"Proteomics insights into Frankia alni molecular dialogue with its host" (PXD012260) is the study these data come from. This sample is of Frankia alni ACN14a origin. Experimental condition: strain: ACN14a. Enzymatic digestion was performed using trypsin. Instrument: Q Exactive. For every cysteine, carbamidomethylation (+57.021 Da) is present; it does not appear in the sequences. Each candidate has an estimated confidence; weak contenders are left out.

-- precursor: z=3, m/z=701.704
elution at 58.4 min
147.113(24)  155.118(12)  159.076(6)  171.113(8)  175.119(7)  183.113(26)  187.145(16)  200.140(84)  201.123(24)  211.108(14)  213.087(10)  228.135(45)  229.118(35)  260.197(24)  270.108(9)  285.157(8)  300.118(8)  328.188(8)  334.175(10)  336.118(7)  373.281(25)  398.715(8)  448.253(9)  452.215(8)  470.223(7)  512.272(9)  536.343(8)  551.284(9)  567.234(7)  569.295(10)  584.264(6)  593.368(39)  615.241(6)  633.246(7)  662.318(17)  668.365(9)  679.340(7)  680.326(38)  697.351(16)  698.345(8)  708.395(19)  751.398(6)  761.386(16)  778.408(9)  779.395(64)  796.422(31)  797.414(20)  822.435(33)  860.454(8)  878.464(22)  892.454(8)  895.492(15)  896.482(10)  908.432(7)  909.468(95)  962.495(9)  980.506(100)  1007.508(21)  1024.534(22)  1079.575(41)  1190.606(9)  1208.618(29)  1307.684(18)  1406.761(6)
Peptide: NLGPDSLVVEVASNDGYLLK (0.99)
Mods: none
Molecular formula: C93H151N23O32
Calculated mass: 2102.0895 Da
Matched intensity: 84%
Backbone bonds with an ion: 16 of 19
Protein: NDP-hexose 3-C-methyltransferase protein (FRAAL6253, Q0RCE9)
Measured neutral mass: 2102.090 Da
Order not fixed by the main ion series: N1-L2, P4-S6
Identified fragments: y1 at 147.11, internal AS at 159.08, internal LG at 171.11, internal SL-H2O at 183.11, y3++ at 187.15, a2 at 200.14, internal SL at 201.12, b2-NH3 at 211.11, internal PD at 213.09, b2 at 228.14, internal VE at 229.12, y2 at 260.20, internal GPD at 270.11, b3 at 285.16, internal PDS at 300.12, internal VVE at 328.19, internal GYL at 334.18, internal DGY at 336.12, y3 at 373.28, internal PDSLV at 512.27, y4 at 536.34, b6 at 584.26, y5 at 593.37, b7-H2O at 679.34, b7-NH3 at 680.33, b7 at 697.35, y6 at 708.40, b8-H2O at 778.41, b8-NH3 at 779.40, b8 at 796.42, y7 at 822.44, b9-NH3 at 878.46, b9 at 895.49, y8 at 909.47, y9-H2O at 962.50, y9 at 980.51, b10-NH3 at 1007.51, b10 at 1024.53, y10 at 1079.58, y11-H2O at 1190.61, y11 at 1208.62, y12 at 1307.68, y13 at 1406.76